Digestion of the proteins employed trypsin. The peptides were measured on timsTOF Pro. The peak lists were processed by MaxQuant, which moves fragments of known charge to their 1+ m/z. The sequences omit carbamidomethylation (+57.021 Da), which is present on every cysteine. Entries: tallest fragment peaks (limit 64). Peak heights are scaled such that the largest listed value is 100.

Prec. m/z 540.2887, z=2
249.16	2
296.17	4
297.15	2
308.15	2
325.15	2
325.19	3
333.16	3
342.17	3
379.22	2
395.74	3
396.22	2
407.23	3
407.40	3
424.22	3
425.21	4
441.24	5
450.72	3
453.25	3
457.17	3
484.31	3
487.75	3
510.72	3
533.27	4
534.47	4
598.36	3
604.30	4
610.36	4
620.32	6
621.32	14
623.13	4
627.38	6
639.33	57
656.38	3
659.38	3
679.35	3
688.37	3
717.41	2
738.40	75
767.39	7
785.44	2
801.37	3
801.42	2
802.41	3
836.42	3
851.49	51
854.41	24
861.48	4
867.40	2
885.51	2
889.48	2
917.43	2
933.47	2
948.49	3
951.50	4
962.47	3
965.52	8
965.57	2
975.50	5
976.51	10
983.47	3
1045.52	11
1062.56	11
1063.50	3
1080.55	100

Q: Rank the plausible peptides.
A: NNLVK(hib)YDK
ID confidence: 0.90

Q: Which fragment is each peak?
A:
y3	425.21
y4	639.33
y5	738.40
y6	851.49
y7	965.52
b3	342.17
b4	441.24
b7	933.47
y4-H2O	621.32
y7-NH3	948.49
b3-NH3	325.15
b4-NH3	424.22
b6-NH3	801.42

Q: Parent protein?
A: U5 small nuclear ribonucleoprotein 200 kDa helicase (Snrnp200, Q6P4T2), residues 967 to 974.

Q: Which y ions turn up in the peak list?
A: y3, y4, y5, y6 and y7.

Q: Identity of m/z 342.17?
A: The signal at m/z 342.17 corresponds to b3, namely the first 3 residues (NNL), charge 1+.

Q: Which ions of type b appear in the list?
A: b3, b4 and b7.